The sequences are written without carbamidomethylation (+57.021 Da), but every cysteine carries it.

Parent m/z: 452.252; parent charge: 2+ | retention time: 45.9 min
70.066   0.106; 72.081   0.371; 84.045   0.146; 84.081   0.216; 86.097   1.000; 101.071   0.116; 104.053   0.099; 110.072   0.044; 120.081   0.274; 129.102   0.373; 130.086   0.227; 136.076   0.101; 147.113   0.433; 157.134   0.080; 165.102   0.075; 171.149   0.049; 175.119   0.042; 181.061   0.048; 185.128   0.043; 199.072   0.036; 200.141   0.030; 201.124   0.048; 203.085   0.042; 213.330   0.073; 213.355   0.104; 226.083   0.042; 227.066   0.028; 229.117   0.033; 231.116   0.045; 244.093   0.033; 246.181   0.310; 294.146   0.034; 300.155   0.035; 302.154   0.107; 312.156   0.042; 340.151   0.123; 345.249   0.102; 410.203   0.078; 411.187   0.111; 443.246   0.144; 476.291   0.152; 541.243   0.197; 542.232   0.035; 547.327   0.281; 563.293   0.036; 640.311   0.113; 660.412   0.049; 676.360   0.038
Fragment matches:
y1 +K 147.113
y2 +V 246.181
y3 +V 345.249
y4 +M 476.291
y5 +A 547.327
y6 +L 660.412
b2 +QD 244.093
y1-H2O 129.102
y1-NH3 130.086
b2-H2O 226.083
b2-NH3 227.066
b3-NH3 340.151
b4-H2O 410.203
b4-NH3 411.187
b5-H2O 541.243
b5-NH3 542.232
b6-H2O 640.311
a1 101.071
p-H2O^2+ 443.246
internal LA-CO 157.134
internal LA 185.128
internal DL-CO 201.124
internal AM 203.085
internal DL 229.117
internal MV 231.116
internal DLA 300.155
internal AMV 302.154
imm(V) 72.081
imm(Q-NH3) 84.045
imm(K-NH3) 84.081
imm(L/I) 86.097
imm(M) 104.053
Suggested sequence: QDLAMVVK
Confidence: 99%
Close rivals: none close
Theoretical neutral mass: 902.4895 Da
Backbone bonds with an ion: 6 of 7
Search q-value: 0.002

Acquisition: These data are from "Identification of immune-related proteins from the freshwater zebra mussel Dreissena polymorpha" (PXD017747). The sample was taken from Dreissena polymorpha. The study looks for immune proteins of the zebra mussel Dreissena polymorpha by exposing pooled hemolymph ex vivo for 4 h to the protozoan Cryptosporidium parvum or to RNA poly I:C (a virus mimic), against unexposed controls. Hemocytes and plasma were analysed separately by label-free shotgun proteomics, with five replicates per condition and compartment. Peptides were generated by digestion with trypsin. Analysis was carried out on Q Exactive HF.